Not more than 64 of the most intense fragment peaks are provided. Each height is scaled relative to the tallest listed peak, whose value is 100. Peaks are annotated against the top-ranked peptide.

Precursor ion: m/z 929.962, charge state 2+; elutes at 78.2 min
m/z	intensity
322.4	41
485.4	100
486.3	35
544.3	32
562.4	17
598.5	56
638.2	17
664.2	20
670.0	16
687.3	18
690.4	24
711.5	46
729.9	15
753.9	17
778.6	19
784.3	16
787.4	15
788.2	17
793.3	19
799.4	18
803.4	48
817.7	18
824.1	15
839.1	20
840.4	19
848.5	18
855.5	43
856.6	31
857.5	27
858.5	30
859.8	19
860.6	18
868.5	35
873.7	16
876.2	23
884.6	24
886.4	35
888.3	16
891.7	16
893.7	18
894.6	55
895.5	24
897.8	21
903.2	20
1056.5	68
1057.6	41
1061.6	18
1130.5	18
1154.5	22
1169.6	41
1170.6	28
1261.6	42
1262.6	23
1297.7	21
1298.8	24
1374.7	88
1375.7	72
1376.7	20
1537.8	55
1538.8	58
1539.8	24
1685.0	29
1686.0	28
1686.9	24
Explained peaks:
m/z 322.4: y2+
m/z 485.4: y3+
m/z 486.3: y3+ isotope
m/z 544.3: b5-H2O+
m/z 562.4: b5+
m/z 598.5: y4+
m/z 690.4: b6+
m/z 711.5: y5+
m/z 803.4: b7+
m/z 840.4: y6+
m/z 1056.5: y8+
m/z 1057.6: y8+ isotope
m/z 1130.5: b10-H2O+
m/z 1169.6: y9+
m/z 1170.6: y9+ isotope
m/z 1261.6: b11+
m/z 1262.6: b11+ isotope
m/z 1297.7: y10+
m/z 1374.7: b12+
m/z 1375.7: b12+ isotope
m/z 1537.8: b13+
m/z 1538.8: b13+ isotope
m/z 1685.0: b14+
m/z 1686.0: b14+ isotope
Sequences that fit:
1) [Gln->pyro-Glu]-QISSYQIESELLYFR | near certain, 99%
Formula: C86H127N19O27 | Theoretical neutral mass: 1857.9149 Da | Share of listed intensity explained: 54% | Measured neutral mass: 1857.909 Da | Order taken from the database: Q1-Y5, E8-S9

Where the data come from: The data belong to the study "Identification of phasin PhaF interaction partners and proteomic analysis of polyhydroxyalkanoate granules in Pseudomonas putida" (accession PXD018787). The sample material stems from Pseudomonas putida KT2440. Enzymatic digestion was performed using trypsin. The instrument was LTQ Orbitrap Velos, and the fragmentation method was CID. Fragments were measured at unit resolution, so match them within 0.5 m/z.